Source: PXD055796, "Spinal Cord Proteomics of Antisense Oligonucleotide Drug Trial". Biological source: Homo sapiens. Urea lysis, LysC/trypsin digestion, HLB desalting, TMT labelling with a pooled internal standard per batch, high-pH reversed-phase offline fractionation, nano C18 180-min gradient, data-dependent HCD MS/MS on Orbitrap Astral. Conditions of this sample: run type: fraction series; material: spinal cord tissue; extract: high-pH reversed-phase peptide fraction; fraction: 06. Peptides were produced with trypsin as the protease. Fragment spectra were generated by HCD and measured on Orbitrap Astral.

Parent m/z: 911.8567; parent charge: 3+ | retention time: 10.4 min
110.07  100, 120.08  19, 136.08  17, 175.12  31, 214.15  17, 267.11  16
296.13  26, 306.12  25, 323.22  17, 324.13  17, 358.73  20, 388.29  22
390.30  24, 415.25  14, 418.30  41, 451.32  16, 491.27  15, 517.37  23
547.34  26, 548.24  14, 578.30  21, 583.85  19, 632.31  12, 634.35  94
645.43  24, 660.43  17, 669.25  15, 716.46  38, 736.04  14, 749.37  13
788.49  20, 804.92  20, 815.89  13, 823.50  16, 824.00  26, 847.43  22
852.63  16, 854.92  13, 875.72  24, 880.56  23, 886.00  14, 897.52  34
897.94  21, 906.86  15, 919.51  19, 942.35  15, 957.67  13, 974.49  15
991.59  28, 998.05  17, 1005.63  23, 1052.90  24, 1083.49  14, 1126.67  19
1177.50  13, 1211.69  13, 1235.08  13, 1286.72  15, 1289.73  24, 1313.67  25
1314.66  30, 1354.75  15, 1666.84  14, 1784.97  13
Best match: [+304.2071]-ELLQLSK[+304.2071]PELPQDGTSTLR
Match probability: 95%
Molecular formula: C108[13C]14H207N27[15N]4O38
Calculated monoisotopic mass: 2732.5569 Da
Cleavages seen: 9 of 18
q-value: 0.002
Taxon: Homo sapiens
Observed mass: 2732.548 Da
Identified fragments:
| m/z | ion |
|---|---|
| 175.12 | y1 |
| 547.34 | b2 |
| 634.35 | y6 |
| 660.43 | b3 |
| 749.37 | y7 |
| 788.49 | b4 |
| 824.00 | b9 2+ |
| 880.56 | b10 2+ |
| 974.49 | y9 |
| 1313.67 | y12 |